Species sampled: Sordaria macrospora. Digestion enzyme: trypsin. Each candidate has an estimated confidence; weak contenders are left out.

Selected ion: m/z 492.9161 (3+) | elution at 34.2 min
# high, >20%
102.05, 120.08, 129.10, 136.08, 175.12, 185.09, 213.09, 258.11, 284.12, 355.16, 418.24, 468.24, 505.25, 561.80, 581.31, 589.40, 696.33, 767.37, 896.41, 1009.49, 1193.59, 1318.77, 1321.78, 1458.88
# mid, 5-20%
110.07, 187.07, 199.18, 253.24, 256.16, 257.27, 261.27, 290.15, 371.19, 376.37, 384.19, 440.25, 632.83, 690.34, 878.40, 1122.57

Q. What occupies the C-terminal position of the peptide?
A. Arginine, symbol R.

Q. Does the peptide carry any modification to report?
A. Negative.

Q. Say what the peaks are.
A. {"y1": 175.12, "y2": 290.15, "y3": 418.24, "y4": 581.31, "y5": 696.33, "y6": 767.37, "y6^2": 384.19, "y7": 896.41, "y8": 1009.49, "y8^2": 505.25, "y9": 1122.57, "y9^2": 561.80, "y11^2": 632.83, "y12^2": 690.34, "b2": 213.09, "b3": 284.12, "b4": 355.16, "b5": 468.24, "y7-H2O": 878.40, "a2": 185.09, "a5": 440.25, "int DA": 187.07, "int AAI": 256.16, "int DAA": 258.11, "int DAAI": 371.19, "Imm-Y": 136.08}

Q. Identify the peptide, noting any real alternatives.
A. PDAAILEADYKDR
How sure: high

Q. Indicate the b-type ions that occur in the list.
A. b2, b3, b4 and b5.

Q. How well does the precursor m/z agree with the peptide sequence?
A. Calc. m/z 492.9158, error +0.6 ppm.

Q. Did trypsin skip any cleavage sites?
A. 1 (after K11).

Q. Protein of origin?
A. Metallo-beta-lactamase domain-containing protein (SMACR_07719, A0A8S8ZB48), residues 155 to 167.